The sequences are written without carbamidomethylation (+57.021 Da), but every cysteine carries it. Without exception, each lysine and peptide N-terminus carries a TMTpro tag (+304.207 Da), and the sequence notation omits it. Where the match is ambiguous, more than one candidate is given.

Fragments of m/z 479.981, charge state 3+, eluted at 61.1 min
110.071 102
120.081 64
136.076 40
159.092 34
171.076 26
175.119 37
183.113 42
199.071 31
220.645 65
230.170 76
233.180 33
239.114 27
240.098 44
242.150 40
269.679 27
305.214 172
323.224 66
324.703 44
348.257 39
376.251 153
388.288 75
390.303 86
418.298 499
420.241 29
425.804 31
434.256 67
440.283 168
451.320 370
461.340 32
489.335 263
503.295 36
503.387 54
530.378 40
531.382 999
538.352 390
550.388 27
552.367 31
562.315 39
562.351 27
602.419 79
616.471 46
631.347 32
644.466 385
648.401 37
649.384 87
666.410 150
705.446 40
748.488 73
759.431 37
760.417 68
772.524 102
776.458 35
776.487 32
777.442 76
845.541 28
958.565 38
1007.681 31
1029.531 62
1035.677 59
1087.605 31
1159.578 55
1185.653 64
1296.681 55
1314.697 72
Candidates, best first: {"LLLQQSK": "99%"}
Modified residues: only the fixed ones | Formula: C53[13C]14H118N12[15N]4O17 | Intensity explained: 58% | Cleavages seen: 6 of 6 | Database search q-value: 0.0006 | Measured neutral mass: 1436.921 Da | Order taken from the database: none
Assignments:
b2 531.382
b1 418.298
y2 538.352
b3 644.466
y1 451.320
intact tag 305.214
y3 666.410
b4 772.524
y3-NH3 649.384
a1 390.303
y4-NH3 777.442
a2 503.387
a3 616.471
y3-H2O(2+) 324.703
int. LQ 242.150
y3-H2O 648.401
y4-H2O 776.458
y2(2+) 269.679

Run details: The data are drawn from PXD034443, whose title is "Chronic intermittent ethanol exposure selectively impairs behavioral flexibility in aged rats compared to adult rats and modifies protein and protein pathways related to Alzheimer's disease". Sample organism: Rattus norvegicus. Proteins were proteolysed with trypsin. The instrument used was Q Exactive HF.